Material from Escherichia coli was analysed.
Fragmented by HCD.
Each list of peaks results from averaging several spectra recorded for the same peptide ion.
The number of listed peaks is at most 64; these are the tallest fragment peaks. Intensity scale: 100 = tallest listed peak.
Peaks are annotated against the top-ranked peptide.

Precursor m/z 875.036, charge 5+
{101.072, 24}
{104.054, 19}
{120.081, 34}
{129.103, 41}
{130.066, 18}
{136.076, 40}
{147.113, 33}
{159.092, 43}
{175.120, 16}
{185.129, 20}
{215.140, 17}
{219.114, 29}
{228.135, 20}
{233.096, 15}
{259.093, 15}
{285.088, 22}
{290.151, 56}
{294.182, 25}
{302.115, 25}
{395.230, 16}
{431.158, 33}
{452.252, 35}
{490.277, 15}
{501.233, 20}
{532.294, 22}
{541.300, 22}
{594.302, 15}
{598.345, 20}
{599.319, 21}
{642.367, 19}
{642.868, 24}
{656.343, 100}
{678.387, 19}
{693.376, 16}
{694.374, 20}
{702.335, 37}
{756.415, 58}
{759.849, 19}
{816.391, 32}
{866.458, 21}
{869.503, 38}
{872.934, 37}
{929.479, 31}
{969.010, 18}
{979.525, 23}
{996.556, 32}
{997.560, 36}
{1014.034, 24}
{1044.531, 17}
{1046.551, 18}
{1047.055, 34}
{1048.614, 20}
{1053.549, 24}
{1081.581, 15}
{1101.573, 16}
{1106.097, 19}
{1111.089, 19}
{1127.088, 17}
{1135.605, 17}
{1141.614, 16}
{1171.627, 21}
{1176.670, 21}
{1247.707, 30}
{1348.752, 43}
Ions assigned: 175.120 is y1 +R, 702.335 is y11 2+, 759.849 is y12 2+ +D, 816.391 is y13 2+ +I, 872.934 is y14 2+ +L, 929.479 is y15 2+ +L, 1044.531 is y17 2+ +MV, 233.096 is b2 +TM, 101.072 is imm(Q), 104.054 is imm(M), 136.076 is imm(Y)
Call: TMLLQNIAQSIAYN[Deamidated]HPDC[Carbamidomethyl]VLMVLLIDERPEEVTEMQR [45%]; TMLLQN[Deamidated]IAQSIAYNHPDC[Carbamidomethyl]VLMVLLIDERPEEVTEMQR [15%]